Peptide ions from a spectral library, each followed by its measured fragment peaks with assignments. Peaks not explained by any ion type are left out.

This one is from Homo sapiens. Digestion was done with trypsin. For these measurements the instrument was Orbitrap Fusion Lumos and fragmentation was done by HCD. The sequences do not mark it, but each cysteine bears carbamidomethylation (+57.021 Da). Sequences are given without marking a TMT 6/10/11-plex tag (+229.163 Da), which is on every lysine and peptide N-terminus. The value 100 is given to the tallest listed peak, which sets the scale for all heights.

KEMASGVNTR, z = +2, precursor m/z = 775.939
175.12 53 y1
230.17 85 tag ion
503.29 24 b5(2+)
531.81 41 b6(2+)
587.43 37 b1
638.36 31 b8(2+)
688.88 26 b9(2+)
716.46 26 b2
766.93 44 parent-18(2+)
767.43 100 parent-17(2+)
835.41 40 y8
918.56 28 b4
964.45 29 y9
1161.66 26 b7
Posterior probability: 99%

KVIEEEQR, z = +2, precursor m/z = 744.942
158.09 5 y1-17
175.12 48 y1
230.17 42 tag ion
286.15 14 y2-17
303.18 92 y2
432.22 32 y3
464.82 16 b4(2+)
529.34 12 b5(2+)
543.25 5 y4-18
559.43 12 a1
561.26 38 y4
587.43 38 b1
593.86 29 b6(2+)
657.89 30 b7(2+)
658.50 7 a2
686.50 22 b2
690.30 8 y5
735.93 13 parent-18(2+)
736.43 100 parent-17(2+)
799.58 21 b3
803.39 14 y6
902.46 25 y7
928.62 32 b4
1029.67 12 a5
1057.66 41 b5
1186.71 60 b6
Posterior probability: 99%

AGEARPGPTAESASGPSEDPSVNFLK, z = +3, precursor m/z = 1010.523
230.17 56 tag ion
284.16 9 internal-PSV
301.21 13 b1
376.28 67 y1
398.20 12 internal-PSVN
429.16 11 internal-PSED
487.27 18 b3
489.36 37 y2
633.83 17 b11(2+)
636.43 21 y3
697.38 17 b5-17
714.41 11 b5
750.47 46 y4
756.39 17 b14(2+)
784.90 9 b15(2+)
849.54 16 y5
936.57 16 y6
941.46 9 b18(2+)
941.97 15 b18(2+) 13C
998.97 60 b19(2+)
1033.62 100 y7
1148.65 12 y8
Posterior probability: 99%

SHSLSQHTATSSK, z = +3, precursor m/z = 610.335
110.07 71 imm H
221.10 9 internal-HT-18
230.17 30 tag ion
239.11 10 internal-HT
271.15 11 b3(2+)
317.20 6 b1
327.69 6 b4(2+)
362.20 13 b5-18(2+)
371.21 8 b5(2+)
376.28 18 y1
426.23 18 b6-18(2+)
435.24 13 b6(2+)
454.26 16 b2
463.31 26 y2
471.76 22 y7-18(2+)
480.77 15 y7(2+)
494.76 6 b7-18(2+)
495.26 7 b7-17(2+)
503.77 27 b7(2+)
523.28 8 b3-18
541.29 28 b3
545.29 42 b8-18(2+)
550.34 49 y3
554.29 24 b8(2+)
580.80 11 b9-18(2+)
589.81 10 b9(2+)
604.33 66 parent-18(3+)
626.38 8 a4
631.33 8 b10-18(2+)
636.37 7 b4-18
651.39 78 y4
654.38 25 b4
704.41 7 y5-18
722.42 100 y5
741.41 31 b5
805.46 12 y6-18
823.47 79 y6
841.47 18 a6
851.46 26 b6-18
869.47 90 b6
942.52 6 y7-18
960.53 12 y7
Posterior probability: 99%

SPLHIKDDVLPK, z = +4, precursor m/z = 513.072
110.07 29 imm H
230.17 24 tag ion
237.17 15 y2(2+)
317.20 10 b1
332.70 28 b4(2+)
376.28 27 y1
378.92 9 b6(3+)
386.26 4 a2
389.25 3 b5(2+)
417.26 15 b7(3+)
455.60 100 b8(3+)
473.33 92 y2
488.63 14 b9(3+)
499.34 8 a3
526.32 3 b10(3+)
526.66 3 b10(3+) 13C
527.34 45 b3
588.32 12 internal-KDD
625.39 2 b7(2+)
636.40 2 a4
636.90 9 y7(2+)
664.40 7 b4
682.90 27 b8(2+)
685.48 3 y4
687.39 3 internal-KDDV
693.44 7 y8(2+)
701.40 13 internal-IKDD
732.44 8 b9(2+)
788.98 3 b10(2+)
Posterior probability: 99%

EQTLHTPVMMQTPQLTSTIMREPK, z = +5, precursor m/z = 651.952
110.07 12 imm H
169.13 7 internal-PV-28
197.13 8 internal-PV
198.12 5 internal-PQ-28
226.12 21 internal-PQ
230.17 17 tag ion
328.17 9 internal-PVM
376.28 8 y1
419.74 18 b5(2+)
470.26 38 b6(2+)
473.33 21 y2
501.80 6 y6(2+)
509.78 8 b7-18(2+)
518.79 7 b7(2+)
543.98 19 y12(3+)
552.33 10 y7(2+)
559.32 12 b8-18(2+)
568.32 59 b8(2+)
588.32 9 b3
595.84 30 y8(2+)
624.84 18 b9-18(2+)
633.84 57 b9(2+)
646.37 71 y9(2+)
690.36 8 b10-18(2+)
699.36 27 b10(2+)
701.40 22 b4
702.91 75 y10(2+)
754.39 6 b11-18(2+)
757.93 6 y11-18(2+)
758.43 22 y11-17(2+)
763.39 25 b11(2+)
766.94 39 y11(2+)
804.91 15 b12-18(2+)
806.45 7 y12-18(2+)
813.91 6 b12(2+)
815.46 100 y12(2+)
838.46 16 b5
865.99 9 y13(2+)
921.50 6 b6-18
939.51 28 b6
Posterior probability: 99%